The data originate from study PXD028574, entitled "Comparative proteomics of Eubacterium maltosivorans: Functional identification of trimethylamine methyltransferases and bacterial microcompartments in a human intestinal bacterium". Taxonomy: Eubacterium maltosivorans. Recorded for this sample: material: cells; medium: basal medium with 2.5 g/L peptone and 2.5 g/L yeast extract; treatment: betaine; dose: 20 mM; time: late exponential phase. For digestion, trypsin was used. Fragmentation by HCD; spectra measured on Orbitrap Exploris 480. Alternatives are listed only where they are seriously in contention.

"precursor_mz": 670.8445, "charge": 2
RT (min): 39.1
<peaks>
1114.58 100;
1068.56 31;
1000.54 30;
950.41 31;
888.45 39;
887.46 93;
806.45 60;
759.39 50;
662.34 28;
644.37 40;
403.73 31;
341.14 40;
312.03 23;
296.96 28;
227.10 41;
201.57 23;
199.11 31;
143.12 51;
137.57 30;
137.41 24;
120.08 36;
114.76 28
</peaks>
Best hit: PENLQDDIIQR, 99%
Formula: C56H93N17O21; Calculated monoisotopic mass: 1339.6732 Da; Precursor mass error: +0.9 ppm; Bond coverage: 5 of 10; Species: Eubacterium maltosivorans; Observed mass: 1339.674 Da; Residues the ladder does not order: P1-E2, D7-R11
Fragment ions: 199.11 is a2+; 227.10 is b2+; 341.14 is b3+; 644.37 is y5+; 759.39 is y6+; 887.46 is y7+; 1000.54 is y8+; 1114.58 is y9+